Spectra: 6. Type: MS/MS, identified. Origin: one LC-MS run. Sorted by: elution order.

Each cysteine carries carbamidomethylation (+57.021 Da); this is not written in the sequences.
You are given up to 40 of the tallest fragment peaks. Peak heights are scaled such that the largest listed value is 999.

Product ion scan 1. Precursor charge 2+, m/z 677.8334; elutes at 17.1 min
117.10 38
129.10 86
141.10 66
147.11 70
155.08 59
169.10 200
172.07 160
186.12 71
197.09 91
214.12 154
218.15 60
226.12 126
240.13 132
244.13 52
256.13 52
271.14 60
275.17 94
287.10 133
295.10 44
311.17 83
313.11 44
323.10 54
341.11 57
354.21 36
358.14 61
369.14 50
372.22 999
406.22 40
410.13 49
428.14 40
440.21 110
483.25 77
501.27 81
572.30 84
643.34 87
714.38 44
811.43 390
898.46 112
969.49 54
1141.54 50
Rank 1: VNGDASPAAAEPGAK - 0.99
Fragment ions:
117.10 38 n/a
129.10 86 y1-H2O
141.10 66 int(PA-CO)
147.11 70 y1
155.08 59 int(PG)
169.10 200 int(PA)
172.07 160 int(NG)
186.12 71 a2
197.09 91 b2-NH3
214.12 154 b2
218.15 60 y2
226.12 126 int(PGA)
240.13 132 int(PAA)
244.13 52 n/a
256.13 52 int(ASP)
271.14 60 b3
275.17 94 y3
287.10 133 int(NGD)
295.10 44 n/a
311.17 83 int(PAAA)
313.11 44 n/a
323.10 54 n/a
341.11 57 n/a
354.21 36 y4-H2O
358.14 61 int(NGDA)
369.14 50 b4-NH3
372.22 999 y4
406.22 40 y9^2
410.13 49 n/a
428.14 40 n/a
440.21 110 int(PAAAE)
483.25 77 y5-H2O
501.27 81 y5
572.30 84 y6
643.34 87 y7
714.38 44 y8
811.43 390 y9
898.46 112 y10
969.49 54 y11
1141.54 50 y13

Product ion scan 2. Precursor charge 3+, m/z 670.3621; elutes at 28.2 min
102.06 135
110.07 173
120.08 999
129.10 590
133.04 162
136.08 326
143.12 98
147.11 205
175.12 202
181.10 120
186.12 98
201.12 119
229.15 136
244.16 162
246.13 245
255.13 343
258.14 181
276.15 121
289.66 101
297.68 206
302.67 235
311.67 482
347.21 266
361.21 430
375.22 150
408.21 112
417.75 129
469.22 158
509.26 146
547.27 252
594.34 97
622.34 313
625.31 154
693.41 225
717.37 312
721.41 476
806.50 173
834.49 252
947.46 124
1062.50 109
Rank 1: RNHTLVLLDTEGLGDVEK - 0.99
Fragment ions:
102.06 135 E immonium
110.07 173 H immonium
120.08 999 n/a
129.10 590 y1-H2O
133.04 162 n/a
136.08 326 n/a
143.12 98 n/a
147.11 205 y1
175.12 202 n/a
181.10 120 n/a
186.12 98 n/a
201.12 119 n/a
229.15 136 n/a
244.16 162 n/a
246.13 245 b4-H2O^2
255.13 343 b4^2
258.14 181 y2-H2O
276.15 121 y2
289.66 101 n/a
297.68 206 n/a
302.67 235 b5-H2O^2
311.67 482 b5^2
347.21 266 n/a
361.21 430 b6^2
375.22 150 y3
408.21 112 b3
417.75 129 b7^2
469.22 158 n/a
509.26 146 b4
547.27 252 y5
594.34 97 a5
622.34 313 b5
625.31 154 n/a
693.41 225 a6
717.37 312 y7
721.41 476 b6
806.50 173 a7
834.49 252 b7
947.46 124 y9
1062.50 109 y10

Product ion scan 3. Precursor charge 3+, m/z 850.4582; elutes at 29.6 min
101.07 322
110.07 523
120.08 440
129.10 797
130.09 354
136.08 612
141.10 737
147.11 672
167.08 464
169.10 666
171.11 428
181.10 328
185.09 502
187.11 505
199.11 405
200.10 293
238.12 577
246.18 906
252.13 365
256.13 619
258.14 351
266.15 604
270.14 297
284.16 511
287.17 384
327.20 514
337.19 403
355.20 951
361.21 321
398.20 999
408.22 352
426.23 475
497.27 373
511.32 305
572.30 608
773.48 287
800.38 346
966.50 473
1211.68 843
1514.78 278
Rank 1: APSVALPTAQVSTDPGHFSVLLDVK - 0.90
Fragment ions:
101.07 322 Q immonium
110.07 523 H immonium
120.08 440 F immonium
129.10 797 y1-H2O
130.09 354 y1-NH3
136.08 612 n/a
141.10 737 a2
147.11 672 y1
167.08 464 int(PS-H2O)
169.10 666 b2
171.11 428 int(VA)
181.10 328 int(PT-H2O)
185.09 502 int(PS)
187.11 505 int(SV)
199.11 405 int(PT)
200.10 293 int(AQ)
238.12 577 b3-H2O
246.18 906 y2
252.13 365 int(PTA-H2O)
256.13 619 b3
258.14 351 int(SVA)
266.15 604 int(PSV-H2O)
270.14 297 int(PTA)
284.16 511 int(PSV)
287.17 384 n/a
327.20 514 a4
337.19 403 b4-H2O
355.20 951 b4
361.21 321 y3
398.20 999 int(PTAQ)
408.22 352 b5-H2O
426.23 475 b5
497.27 373 int(PTAQV)
511.32 305 n/a
572.30 608 n/a
773.48 287 y7
800.38 346 n/a
966.50 473 n/a
1211.68 843 y11
1514.78 278 y14

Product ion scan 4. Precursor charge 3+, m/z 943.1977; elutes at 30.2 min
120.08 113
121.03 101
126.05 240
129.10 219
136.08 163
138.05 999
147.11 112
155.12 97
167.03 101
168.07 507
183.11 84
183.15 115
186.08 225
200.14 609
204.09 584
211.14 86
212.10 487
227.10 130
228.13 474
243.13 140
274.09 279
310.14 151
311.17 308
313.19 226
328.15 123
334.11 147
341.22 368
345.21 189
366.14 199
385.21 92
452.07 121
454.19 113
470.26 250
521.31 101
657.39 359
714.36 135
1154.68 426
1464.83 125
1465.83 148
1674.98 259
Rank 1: NLLEISGPETVPLPNVPSISLPSKPTK - 0.90
Fragment ions:
120.08 113 n/a
121.03 101 n/a
126.05 240 n/a
129.10 219 y1-H2O
136.08 163 n/a
138.05 999 n/a
147.11 112 y1
155.12 97 n/a
167.03 101 n/a
168.07 507 n/a
183.11 84 n/a
183.15 115 n/a
186.08 225 n/a
200.14 609 a2
204.09 584 n/a
211.14 86 n/a
212.10 487 n/a
227.10 130 n/a
228.13 474 b2
243.13 140 n/a
274.09 279 n/a
310.14 151 int(PET-H2O)
311.17 308 int(PNV)
313.19 226 int(PSK)
328.15 123 int(PET)
334.11 147 n/a
341.22 368 b3
345.21 189 y3
366.14 199 n/a
385.21 92 int(PSIS)
452.07 121 n/a
454.19 113 n/a
470.26 250 b4
521.31 101 int(PLPNV)
657.39 359 y6
714.36 135 n/a
1154.68 426 y11
1464.83 125 y14
1465.83 148 y14 M+1
1674.98 259 y16

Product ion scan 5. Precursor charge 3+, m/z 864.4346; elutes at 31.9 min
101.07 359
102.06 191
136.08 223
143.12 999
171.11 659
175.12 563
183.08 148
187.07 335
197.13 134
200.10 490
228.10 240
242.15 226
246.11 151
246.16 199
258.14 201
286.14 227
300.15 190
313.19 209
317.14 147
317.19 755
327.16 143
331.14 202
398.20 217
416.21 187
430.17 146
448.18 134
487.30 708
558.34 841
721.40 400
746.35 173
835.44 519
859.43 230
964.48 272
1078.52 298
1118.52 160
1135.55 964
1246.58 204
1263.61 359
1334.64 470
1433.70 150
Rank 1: AVSSAMAQLLGEVAQGNENYAGIAAR - 0.99
Fragment ions:
101.07 359 Q immonium
102.06 191 E immonium
136.08 223 Y immonium
143.12 999 a2
171.11 659 b2
175.12 563 y1
183.08 148 n/a
187.07 335 int(GE)
197.13 134 n/a
200.10 490 int(AQ)
228.10 240 int(SSA-H2O)
242.15 226 int(QL)
246.11 151 int(SSA)
246.16 199 y2
258.14 201 b3
286.14 227 int(GEV)
300.15 190 int(LGE)
313.19 209 int(AQL)
317.14 147 n/a
317.19 755 y3
327.16 143 b4-H2O
331.14 202 int(MAQ)
398.20 217 b5-H2O
416.21 187 b5
430.17 146 n/a
448.18 134 n/a
487.30 708 y5
558.34 841 y6
721.40 400 y7
746.35 173 b8
835.44 519 y8
859.43 230 b9
964.48 272 y9
1078.52 298 y10
1118.52 160 y11-NH3
1135.55 964 y11
1246.58 204 y12-NH3
1263.61 359 y12
1334.64 470 y13
1433.70 150 y14

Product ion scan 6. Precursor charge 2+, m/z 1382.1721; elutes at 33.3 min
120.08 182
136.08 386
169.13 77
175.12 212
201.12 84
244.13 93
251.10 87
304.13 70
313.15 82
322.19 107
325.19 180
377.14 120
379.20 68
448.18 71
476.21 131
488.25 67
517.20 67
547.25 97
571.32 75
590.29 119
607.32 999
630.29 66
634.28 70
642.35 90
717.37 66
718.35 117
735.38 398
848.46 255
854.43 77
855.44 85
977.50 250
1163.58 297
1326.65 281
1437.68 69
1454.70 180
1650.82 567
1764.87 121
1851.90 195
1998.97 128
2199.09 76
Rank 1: ASYSGVSLFSNPVQYWEIQPSTFR - 0.99
Fragment ions:
120.08 182 F immonium
136.08 386 Y immonium
169.13 77 n/a
175.12 212 y1
201.12 84 int(SL)
244.13 93 int(SGV)
251.10 87 int(SY)
304.13 70 b3-H2O
313.15 82 int(QPS)
322.19 107 y2
325.19 180 int(PVQ)
377.14 120 n/a
379.20 68 n/a
448.18 71 b5-H2O
476.21 131 n/a
488.25 67 int(PVQY)
517.20 67 n/a
547.25 97 b6-H2O
571.32 75 n/a
590.29 119 y5-NH3
607.32 999 y5
630.29 66 n/a
634.28 70 b7-H2O
642.35 90 n/a
717.37 66 y6-H2O
718.35 117 y6-NH3
735.38 398 y6
848.46 255 y7
854.43 77 n/a
855.44 85 n/a
977.50 250 y8
1163.58 297 y9
1326.65 281 y10
1437.68 69 n/a
1454.70 180 y11
1650.82 567 y13
1764.87 121 y14
1851.90 195 y15
1998.97 128 y16
2199.09 76 y18

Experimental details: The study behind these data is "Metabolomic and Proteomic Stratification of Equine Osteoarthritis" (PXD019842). The sample derives from Equus caballus. Experimental condition: material: synovial fluid; extract: ProteoMiner depleted. The protease used was trypsin. The mass spectrometer used for acquisition was Q Exactive.